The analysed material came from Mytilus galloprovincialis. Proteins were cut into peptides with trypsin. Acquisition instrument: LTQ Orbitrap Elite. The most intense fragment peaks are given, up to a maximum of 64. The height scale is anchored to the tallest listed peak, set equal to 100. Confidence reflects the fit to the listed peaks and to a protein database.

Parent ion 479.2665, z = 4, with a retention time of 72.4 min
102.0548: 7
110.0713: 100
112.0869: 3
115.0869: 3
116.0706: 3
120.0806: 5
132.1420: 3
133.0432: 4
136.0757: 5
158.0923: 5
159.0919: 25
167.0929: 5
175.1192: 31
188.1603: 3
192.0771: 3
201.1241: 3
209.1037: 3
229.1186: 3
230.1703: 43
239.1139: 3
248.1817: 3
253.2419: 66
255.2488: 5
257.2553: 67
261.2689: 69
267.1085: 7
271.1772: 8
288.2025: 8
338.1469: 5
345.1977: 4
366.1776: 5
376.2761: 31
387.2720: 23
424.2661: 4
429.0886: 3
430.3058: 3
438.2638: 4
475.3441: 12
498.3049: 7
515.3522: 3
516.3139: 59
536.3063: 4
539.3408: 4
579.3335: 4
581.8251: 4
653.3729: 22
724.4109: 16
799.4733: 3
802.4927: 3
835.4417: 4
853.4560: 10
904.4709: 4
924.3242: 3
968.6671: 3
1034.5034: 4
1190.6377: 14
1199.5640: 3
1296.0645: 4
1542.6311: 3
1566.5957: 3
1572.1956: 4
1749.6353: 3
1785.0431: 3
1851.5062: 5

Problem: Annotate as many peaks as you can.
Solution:
102.05: imm E
110.07: imm H
112.09: imm R-NH3
133.04: imm C(cam)
158.09: y1-NH3+
159.09: imm W
175.12: y1+
201.12: int(EV-CO)
209.10: int(AH)
229.12: int(EV)
230.17: cleaved tag
239.11: int(HE-CO)
267.11: int(HE)
271.18: y2-NH3+
288.20: y2+
338.15: int(EAH)
366.18: int(HEV)
387.27: y3+
438.26: b3++
498.30: y4-H2O+
516.31: y4+
653.37: y5+
724.41: y6+
835.44: y7-H2O+
853.46: y7+
1190.64: b5+
1199.56: y9+

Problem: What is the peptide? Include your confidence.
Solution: [+229.1629]-K[+229.1629]QC[+57.0215]WEAHEVLR (secure, 99%)

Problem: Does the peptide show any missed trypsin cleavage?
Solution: Number missed: 1, directly after K1.

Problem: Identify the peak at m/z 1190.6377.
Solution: m/z 1190.6377: b5+, the first 5 residues (KQCWE), charge 1+.

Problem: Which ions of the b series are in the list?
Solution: b3 and b5.

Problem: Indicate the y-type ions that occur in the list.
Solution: y1, y2, y3, y4, y5, y6, y7 and y9.